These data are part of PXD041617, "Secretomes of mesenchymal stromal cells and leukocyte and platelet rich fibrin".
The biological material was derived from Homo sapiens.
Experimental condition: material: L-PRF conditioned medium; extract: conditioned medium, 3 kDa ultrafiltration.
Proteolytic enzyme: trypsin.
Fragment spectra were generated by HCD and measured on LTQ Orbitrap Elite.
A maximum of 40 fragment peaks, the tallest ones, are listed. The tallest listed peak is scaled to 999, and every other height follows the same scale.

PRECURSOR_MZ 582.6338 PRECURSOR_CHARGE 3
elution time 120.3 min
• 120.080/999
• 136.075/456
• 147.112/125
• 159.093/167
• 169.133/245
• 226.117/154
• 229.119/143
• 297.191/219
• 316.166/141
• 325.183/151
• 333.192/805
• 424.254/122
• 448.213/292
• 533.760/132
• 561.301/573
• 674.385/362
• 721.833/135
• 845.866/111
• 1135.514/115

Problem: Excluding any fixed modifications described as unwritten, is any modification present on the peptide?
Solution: No, there is none to report.

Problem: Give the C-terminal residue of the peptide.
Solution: Residue: lysine (K).

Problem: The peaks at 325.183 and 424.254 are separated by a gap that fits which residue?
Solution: The residue mass of valine (V) is 99.068, which matches the gap of 99.071.

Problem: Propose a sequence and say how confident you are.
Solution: AGPVVTDNGNFILDWK
Match probability: 0.99

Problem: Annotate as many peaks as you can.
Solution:
y1 +K	147.112
y2 +W	333.192
y3 +D	448.213
y4 +L	561.301
y5 +I	674.385
b3 +AGP	226.117
b4 +V	325.183
b5 +V	424.254
y2-17	316.166
a4	297.191
int(LD)	229.119
imm. F	120.080
imm. W	159.093